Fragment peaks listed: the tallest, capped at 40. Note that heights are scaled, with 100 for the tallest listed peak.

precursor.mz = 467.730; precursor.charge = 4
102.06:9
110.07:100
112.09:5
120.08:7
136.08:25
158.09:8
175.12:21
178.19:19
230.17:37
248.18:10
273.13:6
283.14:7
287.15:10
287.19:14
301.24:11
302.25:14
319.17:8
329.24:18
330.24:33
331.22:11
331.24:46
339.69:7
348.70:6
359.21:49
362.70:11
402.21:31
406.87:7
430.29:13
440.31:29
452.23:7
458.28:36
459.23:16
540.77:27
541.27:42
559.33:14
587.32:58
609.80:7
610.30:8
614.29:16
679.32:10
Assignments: 175.12 = y1; 319.17 = y3; 359.21 = b1; 458.28 = b2; 587.32 = b3; 362.70 = b4^2+; 158.09 = y1-NH3; 402.21 = y4-CH4SO; 614.29 = y6-CH4SO; 331.22 = a1; 430.29 = a2; 559.33 = a3; 102.06 = immonium E; 110.07 = immonium H; 112.09 = immonium R-NH3; 120.08 = immonium F; 136.08 = immonium Y; 230.17 = whole tag
Putative peptide: [+229.1629]-EVEHYFRPDM[+15.9949]GSR [98%]
Elemental formula: C78[13C]4H123N22[15N]O25S | Share of listed intensity explained: 56% | Bond coverage: 6 of 12

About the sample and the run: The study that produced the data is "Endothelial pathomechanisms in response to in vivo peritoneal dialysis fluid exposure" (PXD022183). Derived from Homo sapiens. The study examines how exposure to conventional glucose-based peritoneal dialysis fluid changes the proteome of peritoneal vascular endothelium. Omental arterioles were micro-dissected from biopsies of children on peritoneal dialysis and of age-matched controls with normal renal function, then compared by TMT multiplexed proteomics; a parallel in vitro endothelial cell model tested dialysis fluid with and without alanyl-glutamine. The peptides result from digestion with trypsin. Measured on Q Exactive (HCD).